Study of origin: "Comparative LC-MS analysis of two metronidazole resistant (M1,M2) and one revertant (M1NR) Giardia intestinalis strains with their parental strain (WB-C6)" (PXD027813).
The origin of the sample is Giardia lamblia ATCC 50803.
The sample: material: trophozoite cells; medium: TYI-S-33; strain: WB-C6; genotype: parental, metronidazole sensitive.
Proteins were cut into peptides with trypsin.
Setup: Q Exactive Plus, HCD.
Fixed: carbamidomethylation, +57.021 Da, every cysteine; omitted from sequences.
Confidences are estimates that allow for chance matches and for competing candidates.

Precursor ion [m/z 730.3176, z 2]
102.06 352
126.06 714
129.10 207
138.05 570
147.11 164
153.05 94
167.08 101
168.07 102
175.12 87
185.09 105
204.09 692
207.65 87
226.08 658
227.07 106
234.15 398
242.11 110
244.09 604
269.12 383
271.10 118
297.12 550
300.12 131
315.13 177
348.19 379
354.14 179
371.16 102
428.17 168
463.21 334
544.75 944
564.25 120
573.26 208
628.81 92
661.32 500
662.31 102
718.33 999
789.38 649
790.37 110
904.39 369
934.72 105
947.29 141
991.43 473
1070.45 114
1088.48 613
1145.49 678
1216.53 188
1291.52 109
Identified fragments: 102.06 [a1], 129.10 [y1-H2O], 147.11 [y1], 167.08 [internal-PS-H2O], 185.09 [internal-PS], 226.08 [b2-H2O], 227.07 [b2-NH3], 234.15 [y2], 242.11 [internal-GPS], 244.09 [b2], 297.12 [b3-H2O], 300.12 [internal-PSD], 315.13 [b3], 348.19 [y3], 354.14 [b4-H2O], 371.16 [internal-PSDA], 428.17 [internal-PTN[Deamidated]N], 463.21 [y4], 544.75 [y11^2+], 564.25 [y12-H2O^2+], 573.26 [y12^2+], 661.32 [y6], 718.33 [y7], 789.38 [y8], 904.39 [y9], 991.43 [y10], 1070.45 [y11-H2O], 1088.48 [y11], 1145.49 [y12], 1216.53 [y13]
Shortlist:
* ENAGPSDAGPTN[Deamidated]NSK [65%]
* ENAGPSDAGPTNN[Deamidated]SK [30%]
Positional isomers that this scan does not fully resolve.
From protein: Uncharacterized protein (GL50803_0022855, A8BS87)
Protein positions: 168-182
Organism: Giardia intestinalis
Observed mass: 1458.621 Da